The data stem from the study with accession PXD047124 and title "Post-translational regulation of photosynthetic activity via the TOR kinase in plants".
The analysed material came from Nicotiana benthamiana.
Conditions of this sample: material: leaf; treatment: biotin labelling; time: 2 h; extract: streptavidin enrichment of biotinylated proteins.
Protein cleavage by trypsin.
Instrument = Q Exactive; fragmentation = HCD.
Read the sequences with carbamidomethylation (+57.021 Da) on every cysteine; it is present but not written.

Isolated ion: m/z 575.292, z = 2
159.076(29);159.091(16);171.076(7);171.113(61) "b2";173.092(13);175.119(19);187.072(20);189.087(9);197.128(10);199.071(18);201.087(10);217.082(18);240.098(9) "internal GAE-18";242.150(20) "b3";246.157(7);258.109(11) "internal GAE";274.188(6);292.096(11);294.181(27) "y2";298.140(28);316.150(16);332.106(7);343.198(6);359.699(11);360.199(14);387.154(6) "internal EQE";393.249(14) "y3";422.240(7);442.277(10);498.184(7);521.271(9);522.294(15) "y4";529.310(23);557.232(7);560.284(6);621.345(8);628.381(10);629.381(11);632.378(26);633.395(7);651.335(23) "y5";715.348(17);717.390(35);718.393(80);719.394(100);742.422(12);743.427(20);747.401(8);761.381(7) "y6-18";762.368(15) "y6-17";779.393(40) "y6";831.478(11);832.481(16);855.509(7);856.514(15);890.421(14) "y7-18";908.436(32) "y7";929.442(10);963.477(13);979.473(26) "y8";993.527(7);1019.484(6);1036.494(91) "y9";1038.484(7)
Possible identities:
1. LGAEQEEVFK 0.99
Formula: C51H80N12O18
Calculated monoisotopic mass: 1148.5714 Da
Explained intensity: 35%
Bond coverage: 8 of 9
Order taken from the database: F9-K10
Probable co-eluting peptide: SGM(ox)LNVSPIGR (2+), giving 175.119: y1, 292.096: b3, 442.277: y4, 529.310: y5, 628.381: y6, 742.422: y7, 855.509: y8